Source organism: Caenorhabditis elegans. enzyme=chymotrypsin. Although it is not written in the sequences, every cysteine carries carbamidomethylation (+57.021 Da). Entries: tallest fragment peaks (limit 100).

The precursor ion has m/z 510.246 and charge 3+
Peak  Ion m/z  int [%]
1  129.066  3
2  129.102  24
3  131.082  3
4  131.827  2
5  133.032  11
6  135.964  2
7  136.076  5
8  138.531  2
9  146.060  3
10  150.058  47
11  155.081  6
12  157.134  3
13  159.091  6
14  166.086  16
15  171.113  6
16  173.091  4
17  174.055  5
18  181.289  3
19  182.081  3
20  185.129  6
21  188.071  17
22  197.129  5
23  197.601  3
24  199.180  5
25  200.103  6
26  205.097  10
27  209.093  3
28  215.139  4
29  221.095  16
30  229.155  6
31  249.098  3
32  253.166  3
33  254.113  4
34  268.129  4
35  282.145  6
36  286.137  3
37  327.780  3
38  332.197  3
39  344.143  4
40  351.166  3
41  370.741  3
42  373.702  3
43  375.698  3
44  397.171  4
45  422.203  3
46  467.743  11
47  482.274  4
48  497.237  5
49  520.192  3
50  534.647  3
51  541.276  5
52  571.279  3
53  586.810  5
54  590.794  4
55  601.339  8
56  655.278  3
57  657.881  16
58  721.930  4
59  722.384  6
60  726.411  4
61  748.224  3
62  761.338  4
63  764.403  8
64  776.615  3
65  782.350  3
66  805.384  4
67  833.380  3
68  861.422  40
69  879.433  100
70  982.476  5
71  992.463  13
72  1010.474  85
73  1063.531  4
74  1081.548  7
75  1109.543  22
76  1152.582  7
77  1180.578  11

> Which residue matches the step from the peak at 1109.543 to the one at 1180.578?
Here the gap is 71.035, a match for alanine (A) with its residue mass of 71.037.

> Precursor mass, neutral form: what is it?
Mass (neutral) 1527.716 Da, computed as (m/z − 1.00728) × 3.

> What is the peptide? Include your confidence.
EHRLIDDMVAQAM
Probability: 99%

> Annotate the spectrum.
150.058 y1, 171.113 int VA, 200.103 int AQ, 221.095 y2, 249.098 b2-H2O, 344.143 int IDD, 373.702 b6-H2O²⁺, 590.794 b10²⁺, 764.403 b6, 861.422 b7-H2O, 879.433 b7, 982.476 a8, 992.463 b8-H2O, 1010.474 b8, 1081.548 a9, 1109.543 b9, 1152.582 a10, 1180.578 b10

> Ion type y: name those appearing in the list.
y1 and y2.

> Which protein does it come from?
Isocitrate dehydrogenase [NADP] (idh-1, H9G2T4), residues 269 to 281.